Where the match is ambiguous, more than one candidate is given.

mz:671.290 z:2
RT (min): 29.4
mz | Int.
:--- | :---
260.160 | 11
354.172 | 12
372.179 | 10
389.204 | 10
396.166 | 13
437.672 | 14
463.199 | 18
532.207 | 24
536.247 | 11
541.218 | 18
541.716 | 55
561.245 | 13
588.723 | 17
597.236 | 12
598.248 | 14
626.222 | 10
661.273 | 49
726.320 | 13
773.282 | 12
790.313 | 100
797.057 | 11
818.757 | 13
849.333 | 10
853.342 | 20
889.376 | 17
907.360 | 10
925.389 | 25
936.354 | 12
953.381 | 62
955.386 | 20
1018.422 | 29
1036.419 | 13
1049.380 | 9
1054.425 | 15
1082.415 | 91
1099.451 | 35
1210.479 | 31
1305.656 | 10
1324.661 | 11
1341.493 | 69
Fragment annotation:
| m/z | ion |
|---|---|
| 260.160 | y(2)+ +QL |
| 389.204 | y(3)+ +E |
| 661.273 | b(5)+ |
| 790.313 | b(6)+ +E |
| 953.381 | b(7)+ +Y |
| 1082.415 | b(8)+ +E |
| 541.716 | b(8)++ |
| 1210.479 | b(9)+ +Q |
| 372.179 | y(3)-NH3+ |
| 726.320 | b(6)-CH4SO+ |
| 773.282 | b(6)-NH3+ |
| 889.376 | b(7)-CH4SO+ |
| 936.354 | b(7)-NH3+ |
| 1018.422 | b(8)-CH4SO+ |
| 597.236 | b(9)-NH3++ |
| 925.389 | a(7)+ |
| 1054.425 | a(8)+ |
| 561.245 | int(M[+15.9949]RQE) |
Call: NDM[+15.9949]RQEYEQL (prob. 99%)
Formula: C54H84N16O22S; Matched intensity: 60%; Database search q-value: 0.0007; Neutral mass: 1340.565 Da; Residues the ladder does not order: N1-Q5

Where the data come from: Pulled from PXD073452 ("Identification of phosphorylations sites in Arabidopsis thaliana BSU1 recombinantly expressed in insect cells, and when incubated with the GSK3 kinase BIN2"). organism=Arabidopsis thaliana. The study maps in vitro phosphorylation sites of the Arabidopsis phosphatase BSU1 (Kelch domain, phosphatase domain and full-length protein) expressed in baculovirus-infected insect cells. The proteins were analysed alone (control) or after incubation with the GSK3 kinase BIN2 expressed in E. coli, with ATP and MgCl2. Protein cleavage by chymotrypsin.